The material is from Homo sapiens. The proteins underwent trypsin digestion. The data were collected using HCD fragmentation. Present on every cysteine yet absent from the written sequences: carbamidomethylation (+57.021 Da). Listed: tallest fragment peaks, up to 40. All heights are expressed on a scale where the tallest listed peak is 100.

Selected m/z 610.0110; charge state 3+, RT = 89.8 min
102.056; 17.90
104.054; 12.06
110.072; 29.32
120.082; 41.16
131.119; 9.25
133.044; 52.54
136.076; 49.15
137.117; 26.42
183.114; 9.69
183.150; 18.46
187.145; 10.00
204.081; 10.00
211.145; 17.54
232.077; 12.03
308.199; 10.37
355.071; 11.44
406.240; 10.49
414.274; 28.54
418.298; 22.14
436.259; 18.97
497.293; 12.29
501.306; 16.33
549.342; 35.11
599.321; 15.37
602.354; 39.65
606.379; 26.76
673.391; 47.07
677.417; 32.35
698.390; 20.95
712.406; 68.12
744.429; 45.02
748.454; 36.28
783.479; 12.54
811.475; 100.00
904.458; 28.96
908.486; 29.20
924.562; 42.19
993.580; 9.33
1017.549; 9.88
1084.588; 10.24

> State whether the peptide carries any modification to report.
Negative.

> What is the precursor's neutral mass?
Taking the proton mass 1.00728 off the m/z and then multiplying by 3 gives 1827.011 Da.

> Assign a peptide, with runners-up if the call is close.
{"LPPLQYVLCAATSPAVK": "98%"}

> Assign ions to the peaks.
y4+: 414.274
y5+: 501.306
y6+: 602.354
y7+: 673.391
y8+: 744.429
y9+: 904.458
y10+: 1017.549
b2+: 211.145
b3+: 308.199
b5+: 549.342
b6+: 712.406
b7+: 811.475
b8+: 924.562
b9+: 1084.588
a2+: 183.150
a7+: 783.479
internal CA-CO: 204.081
internal CA: 232.077
internal PPLQ: 436.259
internal PPLQY: 599.321
internal PPLQYV: 698.390
imm C(cam): 133.044
imm Y: 136.076

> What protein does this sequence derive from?
Transcription factor CP2-like protein 1 (TFCP2L1, Q9NZI6), residues 44 to 60.